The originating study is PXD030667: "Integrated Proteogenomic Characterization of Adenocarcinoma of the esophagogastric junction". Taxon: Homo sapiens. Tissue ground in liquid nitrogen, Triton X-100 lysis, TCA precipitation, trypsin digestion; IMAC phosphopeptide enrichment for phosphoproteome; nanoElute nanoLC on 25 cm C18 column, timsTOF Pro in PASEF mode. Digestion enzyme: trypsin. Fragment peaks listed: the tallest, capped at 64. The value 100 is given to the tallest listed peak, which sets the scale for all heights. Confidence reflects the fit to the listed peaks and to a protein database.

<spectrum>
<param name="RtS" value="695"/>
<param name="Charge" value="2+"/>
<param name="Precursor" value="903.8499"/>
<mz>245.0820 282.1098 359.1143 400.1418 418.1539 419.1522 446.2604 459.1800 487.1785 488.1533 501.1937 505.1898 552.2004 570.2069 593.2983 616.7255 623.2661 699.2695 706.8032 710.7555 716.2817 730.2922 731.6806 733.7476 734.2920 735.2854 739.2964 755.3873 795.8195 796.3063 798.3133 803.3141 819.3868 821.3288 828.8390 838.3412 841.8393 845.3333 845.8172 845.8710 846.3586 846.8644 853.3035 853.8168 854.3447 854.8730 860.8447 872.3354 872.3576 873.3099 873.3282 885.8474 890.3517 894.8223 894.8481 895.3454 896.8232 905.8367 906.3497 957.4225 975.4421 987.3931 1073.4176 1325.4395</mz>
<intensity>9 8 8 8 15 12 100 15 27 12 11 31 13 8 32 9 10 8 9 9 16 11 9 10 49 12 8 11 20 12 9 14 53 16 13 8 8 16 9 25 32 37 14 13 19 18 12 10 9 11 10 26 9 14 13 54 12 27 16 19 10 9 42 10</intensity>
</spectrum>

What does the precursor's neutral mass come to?
(m/z − 1.00728) × 2 = 1805.685 Da.

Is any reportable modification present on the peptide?
Yes. To report: phosphorylation on S9 and oxidation on M12.

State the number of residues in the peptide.
It has 16 residues.

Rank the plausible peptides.
SENSSTQSS(ph)PEM(ox)PTTK
Probability: 0.98

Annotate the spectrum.
446.2604 -> y4, 895.3454 -> precursor-NH3 2+, 819.3868 -> y7, 734.2920 -> b7, 1073.4176 -> y9, 593.2983 -> y5, 505.1898 -> b5, 487.1785 -> b5-H2O, 795.8195 -> y14 2+, 854.8730 -> precursor-H3PO4 2+, 821.3288 -> b8, 716.2817 -> b7-H2O, 418.1539 -> b4, 803.3141 -> b8-H2O, 894.8481 -> precursor-H2O 2+, 488.1533 -> b5-NH3, 755.3873 -> y7-CH4SO, 730.2922 -> y13-NH3 2+, 975.4421 -> y9-H3PO4, 987.3931 -> b10-H3PO4, 890.3517 -> b9-H3PO4, 400.1418 -> b4-H2O